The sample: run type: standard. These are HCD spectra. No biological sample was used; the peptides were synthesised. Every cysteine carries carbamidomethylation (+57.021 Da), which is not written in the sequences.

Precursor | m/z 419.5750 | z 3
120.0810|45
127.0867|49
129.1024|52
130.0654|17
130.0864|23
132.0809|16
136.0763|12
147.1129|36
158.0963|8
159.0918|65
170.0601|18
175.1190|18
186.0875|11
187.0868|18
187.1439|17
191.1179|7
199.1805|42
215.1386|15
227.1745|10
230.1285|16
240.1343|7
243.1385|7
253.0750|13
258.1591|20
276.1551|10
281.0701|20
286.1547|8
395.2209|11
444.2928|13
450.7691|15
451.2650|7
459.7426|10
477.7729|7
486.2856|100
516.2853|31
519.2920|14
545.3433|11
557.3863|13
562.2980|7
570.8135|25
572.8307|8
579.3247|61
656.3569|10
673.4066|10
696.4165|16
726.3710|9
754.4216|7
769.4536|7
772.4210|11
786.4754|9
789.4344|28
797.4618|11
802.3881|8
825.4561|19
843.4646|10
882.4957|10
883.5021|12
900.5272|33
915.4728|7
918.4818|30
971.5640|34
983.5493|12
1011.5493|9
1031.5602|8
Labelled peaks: 147.1129 y1 | 276.1551 y2 | 673.4066 y5 | 900.5272 y7 | 450.7691 y7(2+) | 971.5640 y8 | 486.2856 y8(2+) | 579.3247 y9(2+) | 286.1547 b2 | 129.1024 y1-H2O | 130.0864 y1-NH3 | 769.4536 y6-NH3 | 883.5021 y7-NH3 | 477.7729 y8-NH3(2+) | 570.8135 y9-NH3(2+) | 258.1591 a2 | 159.0918 W immonium
Possible peptides:
1. VWANIRLQEK	99%
Mods: none; Formula: C57H93N17O15; Precursor error: -0.4 ppm; Explained intensity: 42%; Precursor neutral mass: 1255.703 Da; Order not fixed by the main ion series: N4-I5, R6-Q8